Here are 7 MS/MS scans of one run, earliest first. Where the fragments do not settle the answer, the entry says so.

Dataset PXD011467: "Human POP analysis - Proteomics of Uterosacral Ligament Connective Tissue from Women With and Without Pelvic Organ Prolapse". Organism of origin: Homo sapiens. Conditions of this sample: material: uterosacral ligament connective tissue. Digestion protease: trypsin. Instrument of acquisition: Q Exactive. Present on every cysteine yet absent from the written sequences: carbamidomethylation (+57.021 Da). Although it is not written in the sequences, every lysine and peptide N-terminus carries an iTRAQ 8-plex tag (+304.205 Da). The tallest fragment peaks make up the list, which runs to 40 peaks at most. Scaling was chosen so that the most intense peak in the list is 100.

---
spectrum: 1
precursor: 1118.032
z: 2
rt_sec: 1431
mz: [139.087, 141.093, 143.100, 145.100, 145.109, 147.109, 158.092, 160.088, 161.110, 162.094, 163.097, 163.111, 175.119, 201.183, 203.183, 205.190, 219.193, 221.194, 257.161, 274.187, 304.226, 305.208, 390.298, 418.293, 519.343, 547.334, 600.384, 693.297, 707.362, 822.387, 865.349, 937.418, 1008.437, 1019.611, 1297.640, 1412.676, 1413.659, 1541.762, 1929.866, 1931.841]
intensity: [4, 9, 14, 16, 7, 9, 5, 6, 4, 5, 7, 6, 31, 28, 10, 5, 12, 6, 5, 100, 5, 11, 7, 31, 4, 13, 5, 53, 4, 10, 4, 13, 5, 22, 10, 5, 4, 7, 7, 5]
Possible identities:
1. IECDDKGDGSCDVR at M+1 (prob. 99%)
Chemical formula: C75[13C]14H148N26[15N]2O34S2
Ions assigned:
y_1-NH3	158.09
y_1	175.12
y_2-NH3	257.16
y_2	274.19
a_1	390.30
b_1	418.29
a_2	519.34
b_2	547.33
y_6	693.30
b_3	707.36
b_4	822.39
y_8	865.35
b_5	937.42
y_9	1297.64
y_10	1412.68
b_8	1541.76

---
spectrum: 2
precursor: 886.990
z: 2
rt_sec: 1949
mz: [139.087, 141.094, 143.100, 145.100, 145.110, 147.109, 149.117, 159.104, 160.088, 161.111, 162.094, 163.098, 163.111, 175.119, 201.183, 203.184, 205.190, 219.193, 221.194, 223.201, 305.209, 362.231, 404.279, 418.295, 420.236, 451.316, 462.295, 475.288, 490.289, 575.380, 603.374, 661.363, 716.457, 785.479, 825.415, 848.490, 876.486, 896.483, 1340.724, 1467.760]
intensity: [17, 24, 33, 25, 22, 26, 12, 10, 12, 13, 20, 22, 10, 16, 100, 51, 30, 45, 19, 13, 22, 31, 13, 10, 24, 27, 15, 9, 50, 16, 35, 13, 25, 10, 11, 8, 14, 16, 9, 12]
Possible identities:
1. GQLLCPTCSK at M+1 (prob. 99%)
Chemical formula: C61[13C]14H130N20[15N]2O22S2
Ions assigned:
whole tag	305.21
b_1	362.23
y_1	451.32
a_2	462.30
b_2	490.29
a_3	575.38
b_3	603.37
b_4	716.46
a_5	848.49
b_5	876.49
y_5	896.48

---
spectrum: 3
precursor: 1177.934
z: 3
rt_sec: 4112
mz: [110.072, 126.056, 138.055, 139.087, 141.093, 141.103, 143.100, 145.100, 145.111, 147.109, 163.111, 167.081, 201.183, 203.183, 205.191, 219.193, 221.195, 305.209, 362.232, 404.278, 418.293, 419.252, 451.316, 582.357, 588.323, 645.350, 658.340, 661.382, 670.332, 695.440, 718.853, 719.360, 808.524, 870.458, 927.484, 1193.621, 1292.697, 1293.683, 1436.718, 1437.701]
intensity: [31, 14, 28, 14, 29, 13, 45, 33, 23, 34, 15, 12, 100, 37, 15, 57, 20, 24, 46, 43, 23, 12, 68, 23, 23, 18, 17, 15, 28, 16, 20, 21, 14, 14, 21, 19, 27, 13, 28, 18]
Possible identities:
1. GPEGPQGPPGHQGPPGPDECEILDIIMK at M+1 (prob. 90%)
Chemical formula: C140[13C]14H244N40[15N]2O48S2
Ions assigned:
immonium H	110.07
whole tag	305.21
b_1	362.23
y_1	451.32
y_2	582.36
b_3	588.32
b_4	645.35
b_11(2+)	658.34
y_3	695.44
y_4	808.52
b_6	870.46
b_7	927.48

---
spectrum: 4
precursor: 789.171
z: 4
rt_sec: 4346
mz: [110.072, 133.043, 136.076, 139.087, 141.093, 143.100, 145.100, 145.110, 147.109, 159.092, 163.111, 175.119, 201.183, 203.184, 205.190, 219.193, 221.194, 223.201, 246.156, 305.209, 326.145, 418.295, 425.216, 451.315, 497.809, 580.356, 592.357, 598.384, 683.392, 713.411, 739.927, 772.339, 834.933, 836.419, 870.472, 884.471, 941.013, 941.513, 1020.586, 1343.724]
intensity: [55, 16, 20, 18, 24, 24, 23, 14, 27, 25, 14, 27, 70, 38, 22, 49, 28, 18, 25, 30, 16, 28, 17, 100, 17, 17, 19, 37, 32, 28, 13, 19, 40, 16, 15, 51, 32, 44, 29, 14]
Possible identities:
1. STVLSLDWHPNNVLLAAGSCDFK at M+1 (prob. 90%)
Chemical formula: C127[13C]14H222N36[15N]2O41S
Ions assigned:
immonium H	110.07
immonium C(cam)	133.04
immonium W	159.09
whole tag	305.21
internal-PNN	326.15
internal-PNNV	425.22
y_1	451.32
b_3	592.36
y_2	598.38
y_3	713.41
b_12(2+)	834.93
b_13(2+)	884.47
b_14(2+)	941.01
b_14(2+) M+1	941.51
b_7	1020.59
b_9	1343.72

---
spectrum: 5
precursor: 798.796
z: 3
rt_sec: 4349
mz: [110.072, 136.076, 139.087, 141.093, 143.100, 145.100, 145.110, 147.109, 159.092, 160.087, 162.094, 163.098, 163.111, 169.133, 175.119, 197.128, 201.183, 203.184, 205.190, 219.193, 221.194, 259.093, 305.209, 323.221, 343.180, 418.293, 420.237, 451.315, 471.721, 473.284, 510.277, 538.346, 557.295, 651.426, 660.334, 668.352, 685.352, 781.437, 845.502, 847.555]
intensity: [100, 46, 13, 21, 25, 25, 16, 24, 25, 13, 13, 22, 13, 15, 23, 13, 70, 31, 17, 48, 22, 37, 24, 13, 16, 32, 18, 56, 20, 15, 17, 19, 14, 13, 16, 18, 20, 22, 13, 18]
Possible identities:
1. AEYLHTWGGLLPVISK at M+2 (prob. 99%)
Chemical formula: C99[13C]14H178N26[15N]2O28
Ions assigned:
immonium H	110.07
immonium Y	136.08
immonium W	159.09
whole tag	305.21
y_1	451.32
b_6(2+)	510.28
y_2	538.35
y_3	651.43
b_9(2+)	660.33
b_3	668.35
b_4	781.44
y_5	847.56

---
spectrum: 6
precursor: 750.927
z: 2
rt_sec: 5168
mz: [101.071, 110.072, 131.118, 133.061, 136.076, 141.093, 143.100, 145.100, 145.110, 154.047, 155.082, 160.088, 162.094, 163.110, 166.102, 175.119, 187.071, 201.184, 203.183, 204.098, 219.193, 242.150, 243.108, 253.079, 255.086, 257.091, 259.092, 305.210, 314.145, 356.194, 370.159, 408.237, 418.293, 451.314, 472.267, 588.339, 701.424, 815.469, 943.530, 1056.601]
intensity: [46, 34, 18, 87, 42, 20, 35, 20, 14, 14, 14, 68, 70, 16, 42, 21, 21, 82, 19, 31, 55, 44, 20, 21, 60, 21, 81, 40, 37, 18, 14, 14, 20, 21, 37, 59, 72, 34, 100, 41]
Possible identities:
1. PWINQILQAN (prob. 99%)
Chemical formula: C62[13C]7H109N18[15N]O18
Ions assigned:
immonium Q	101.07
y_1	133.06
y_2-NH3	187.07
y_2	204.10
whole tag	305.21
y_3-H2O	314.15
internal-INQ	356.19
b_2	588.34
b_3	701.42
b_4	815.47
b_5	943.53
b_6	1056.60

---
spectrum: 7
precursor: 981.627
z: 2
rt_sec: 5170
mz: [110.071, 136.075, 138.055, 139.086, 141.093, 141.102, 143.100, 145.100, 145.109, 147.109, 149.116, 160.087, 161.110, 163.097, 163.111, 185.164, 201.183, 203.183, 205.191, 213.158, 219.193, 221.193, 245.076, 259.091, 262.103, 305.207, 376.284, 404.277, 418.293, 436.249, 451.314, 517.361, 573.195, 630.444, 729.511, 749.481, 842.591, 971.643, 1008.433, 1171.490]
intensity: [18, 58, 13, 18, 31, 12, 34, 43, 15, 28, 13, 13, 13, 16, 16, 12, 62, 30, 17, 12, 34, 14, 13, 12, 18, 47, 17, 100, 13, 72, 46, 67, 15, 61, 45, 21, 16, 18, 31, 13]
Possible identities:
1. VLLVLELQ(deam)GLQK (prob. 45%)
2. VLLVLELQGLQK at M+1 (prob. 45%)
Deamidation and a 13C precursor both add about 1 Da.
Ions assigned (top candidate):
whole tag	305.21
a_1	376.28
b_1	404.28
y_1	451.31
b_2	517.36
b_3	630.44
b_4	729.51
y_4	749.48
b_5	842.59
b_6	971.64